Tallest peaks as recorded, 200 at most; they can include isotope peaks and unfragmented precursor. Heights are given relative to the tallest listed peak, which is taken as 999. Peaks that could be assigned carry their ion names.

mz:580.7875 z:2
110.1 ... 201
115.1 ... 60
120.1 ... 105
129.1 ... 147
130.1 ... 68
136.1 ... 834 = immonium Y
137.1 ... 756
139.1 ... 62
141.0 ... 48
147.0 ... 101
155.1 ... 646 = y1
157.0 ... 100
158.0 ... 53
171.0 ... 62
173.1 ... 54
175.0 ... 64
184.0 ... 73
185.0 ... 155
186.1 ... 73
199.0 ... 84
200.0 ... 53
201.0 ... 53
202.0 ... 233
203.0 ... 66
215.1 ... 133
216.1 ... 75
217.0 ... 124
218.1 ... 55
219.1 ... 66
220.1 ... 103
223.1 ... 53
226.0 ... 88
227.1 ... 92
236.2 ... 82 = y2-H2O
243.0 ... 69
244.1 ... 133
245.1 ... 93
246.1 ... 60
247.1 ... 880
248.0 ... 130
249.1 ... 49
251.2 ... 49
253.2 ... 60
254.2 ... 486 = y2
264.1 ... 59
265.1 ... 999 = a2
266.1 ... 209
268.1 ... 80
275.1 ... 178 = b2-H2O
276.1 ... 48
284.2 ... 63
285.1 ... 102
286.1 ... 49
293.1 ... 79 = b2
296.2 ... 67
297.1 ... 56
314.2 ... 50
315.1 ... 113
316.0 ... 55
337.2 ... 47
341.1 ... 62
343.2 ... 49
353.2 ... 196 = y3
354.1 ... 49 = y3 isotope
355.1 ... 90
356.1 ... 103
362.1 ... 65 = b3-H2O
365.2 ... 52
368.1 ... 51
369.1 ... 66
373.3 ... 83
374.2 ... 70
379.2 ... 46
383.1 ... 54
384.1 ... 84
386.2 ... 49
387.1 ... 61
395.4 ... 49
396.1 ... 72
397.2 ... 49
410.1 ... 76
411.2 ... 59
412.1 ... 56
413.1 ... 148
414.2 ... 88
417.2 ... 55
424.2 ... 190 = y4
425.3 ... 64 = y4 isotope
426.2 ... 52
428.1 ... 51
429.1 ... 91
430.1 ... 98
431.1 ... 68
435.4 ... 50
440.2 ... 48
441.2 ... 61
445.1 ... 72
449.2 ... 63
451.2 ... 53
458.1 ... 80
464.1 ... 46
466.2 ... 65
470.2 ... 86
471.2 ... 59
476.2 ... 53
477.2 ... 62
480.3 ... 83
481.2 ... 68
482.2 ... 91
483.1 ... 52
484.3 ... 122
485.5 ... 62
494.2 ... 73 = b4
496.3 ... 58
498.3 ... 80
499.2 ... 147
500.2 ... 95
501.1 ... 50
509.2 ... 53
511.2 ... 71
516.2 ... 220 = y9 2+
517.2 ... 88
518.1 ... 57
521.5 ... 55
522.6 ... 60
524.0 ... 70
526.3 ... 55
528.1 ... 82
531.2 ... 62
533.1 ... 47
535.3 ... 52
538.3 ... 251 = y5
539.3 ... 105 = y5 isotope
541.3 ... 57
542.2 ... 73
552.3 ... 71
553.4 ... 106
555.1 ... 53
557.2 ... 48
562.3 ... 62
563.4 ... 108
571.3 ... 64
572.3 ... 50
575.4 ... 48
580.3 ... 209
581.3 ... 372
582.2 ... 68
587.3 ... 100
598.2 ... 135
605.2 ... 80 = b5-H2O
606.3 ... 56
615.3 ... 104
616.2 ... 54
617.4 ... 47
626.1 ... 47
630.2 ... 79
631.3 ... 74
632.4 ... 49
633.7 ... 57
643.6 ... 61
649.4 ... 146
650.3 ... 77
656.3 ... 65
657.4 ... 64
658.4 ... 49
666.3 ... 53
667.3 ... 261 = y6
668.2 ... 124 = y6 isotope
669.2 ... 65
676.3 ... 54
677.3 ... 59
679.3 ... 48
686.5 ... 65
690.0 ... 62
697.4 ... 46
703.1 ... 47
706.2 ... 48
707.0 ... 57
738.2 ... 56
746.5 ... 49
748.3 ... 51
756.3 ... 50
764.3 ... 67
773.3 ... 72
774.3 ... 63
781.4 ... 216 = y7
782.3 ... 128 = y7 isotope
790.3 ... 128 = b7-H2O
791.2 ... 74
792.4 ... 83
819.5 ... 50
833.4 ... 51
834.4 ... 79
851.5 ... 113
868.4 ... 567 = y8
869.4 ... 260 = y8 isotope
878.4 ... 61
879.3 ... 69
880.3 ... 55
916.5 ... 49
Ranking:
#1 EYSNENAVVK(+8.01)	very high
Modified residues: a heavy SILAC label on K10; Molecular formula: C43[13C]6H77N11[15N]2O19; Backbone bonds with an ion: 9 of 9; Source protein: Receptor-interacting serine/threonine-protein kinase 1 (RIPK1, Q13546); Residues: 307-316; Precursor neutral mass: 1159.560 Da; Residues the ladder does not order: none

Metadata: Sample origin: Homo sapiens. Run on Orbitrap Fusion. Fragments were measured at unit resolution, so match them within 0.5 m/z.